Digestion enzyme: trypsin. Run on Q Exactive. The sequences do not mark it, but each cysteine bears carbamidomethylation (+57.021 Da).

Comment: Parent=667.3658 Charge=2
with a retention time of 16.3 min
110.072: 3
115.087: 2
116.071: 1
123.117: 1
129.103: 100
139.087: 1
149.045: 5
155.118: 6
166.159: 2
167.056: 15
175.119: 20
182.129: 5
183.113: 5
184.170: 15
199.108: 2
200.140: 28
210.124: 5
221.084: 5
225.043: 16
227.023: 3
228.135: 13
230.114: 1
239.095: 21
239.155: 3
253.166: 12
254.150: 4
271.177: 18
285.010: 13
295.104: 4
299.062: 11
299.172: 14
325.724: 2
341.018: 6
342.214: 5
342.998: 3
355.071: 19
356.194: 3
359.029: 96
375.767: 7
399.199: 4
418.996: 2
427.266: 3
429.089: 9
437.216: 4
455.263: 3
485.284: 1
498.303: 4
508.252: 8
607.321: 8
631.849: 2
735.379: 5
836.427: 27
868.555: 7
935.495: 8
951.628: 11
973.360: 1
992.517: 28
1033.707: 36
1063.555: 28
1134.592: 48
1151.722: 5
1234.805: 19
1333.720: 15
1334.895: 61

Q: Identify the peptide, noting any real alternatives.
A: AKAAGVTQVAFDR
Match probability: 99%

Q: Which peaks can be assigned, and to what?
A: 175.119 -> y1, 182.129 -> b2-H2O, 183.113 -> b2-NH3, 200.140 -> b2, 228.135 -> internal-AGV, 253.166 -> b3-H2O, 254.150 -> b3-NH3, 271.177 -> b3, 299.172 -> internal-QVA, 342.214 -> b4, 437.216 -> y3, 498.303 -> b6, 508.252 -> y4, 607.321 -> y5, 631.849 -> y12++, 735.379 -> y6, 836.427 -> y7, 935.495 -> y8, 992.517 -> y9, 1063.555 -> y10, 1134.592 -> y11, 1333.720 -> prec